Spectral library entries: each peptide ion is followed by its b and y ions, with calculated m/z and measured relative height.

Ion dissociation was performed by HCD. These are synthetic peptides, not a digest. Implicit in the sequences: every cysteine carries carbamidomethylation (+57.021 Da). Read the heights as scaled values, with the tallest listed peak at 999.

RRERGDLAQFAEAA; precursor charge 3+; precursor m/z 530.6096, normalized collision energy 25
m/z 715.368, intensità 999 "b12(2+)"
m/z 650.847, intensità 400 "b11(2+)"
m/z 161.092, intensità 310 "y2"
m/z 615.329, intensità 250 "b10(2+)"
m/z 541.794, intensità 220 "b9(2+)"
m/z 750.887, intensità 180 "b13(2+)"
m/z 385.704, intensità 70 "b6(2+)"
m/z 290.135, intensità 40 "y3"
m/z 477.765, intensità 30 "b8(2+)"
m/z 299.680, intensità 20 "b4(2+)"
m/z 313.210, intensità 20 "b2"

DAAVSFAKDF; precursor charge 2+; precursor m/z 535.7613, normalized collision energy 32
m/z 187.071, intensità 999 "b2"
m/z 258.108, intensità 959 "b3"
m/z 714.346, intensità 430 "y6"
m/z 409.208, intensità 330 "y3"
m/z 480.245, intensità 220 "y4"
m/z 627.314, intensità 130 "y5"
m/z 813.414, intensità 120 "y7"
m/z 166.086, intensità 90 "y1"
m/z 357.177, intensità 70 "b4"
m/z 884.451, intensità 70 "y8"
m/z 281.113, intensità 40 "y2"
m/z 905.436, intensità 30 "b9"
m/z 444.209, intensità 20 "b5"

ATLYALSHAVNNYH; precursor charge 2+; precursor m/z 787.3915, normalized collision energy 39
m/z 156.077, intensità 999 "y1"
m/z 319.140, intensità 170 "y2"
m/z 173.092, intensità 160 "b2"
m/z 547.226, intensità 130 "y4"
m/z 286.176, intensità 100 "b3"
m/z 646.294, intensità 80 "y5"
m/z 717.331, intensità 80 "y6"
m/z 449.239, intensità 70 "b4"
m/z 433.183, intensità 60 "y3"
m/z 520.277, intensità 50 "b5"
m/z 928.489, intensità 50 "b9"
m/z 427.699, intensità 40 "y7(2+)"
m/z 854.390, intensità 40 "y7"
m/z 941.422, intensità 40 "y8"
m/z 857.452, intensità 30 "b8"
m/z 471.215, intensità 20 "y8(2+)"
m/z 563.275, intensità 20 "y10(2+)"
m/z 1027.557, intensità 20 "b10"
m/z 1054.506, intensità 20 "y9"
m/z 1125.544, intensità 20 "y10"
m/z 1255.643, intensità 20 "b12"
m/z 527.757, intensità 10 "y9(2+)"
m/z 633.361, intensità 10 "b6"
m/z 1141.600, intensità 10 "b11"
m/z 1288.607, intensità 10 "y11"

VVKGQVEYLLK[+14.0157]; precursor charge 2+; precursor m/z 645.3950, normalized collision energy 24
m/z 546.327, intensità 999 "y9(2+)"
m/z 963.551, intensità 400 "y8"
m/z 1091.646, intensità 170 "y9"
m/z 595.861, intensità 150 "y10(2+)"
m/z 199.144, intensità 70 "b2"
m/z 778.471, intensità 70 "y6"
m/z 327.239, intensità 40 "b3"
m/z 679.403, intensità 40 "y5"
m/z 906.529, intensità 40 "y7"
m/z 161.128, intensità 30 "y1"
m/z 512.319, intensità 30 "b5"
m/z 384.261, intensità 20 "b4"
m/z 550.360, intensità 20 "y4"
m/z 611.388, intensità 20 "b6"
m/z 1129.662, intensità 20 "b10"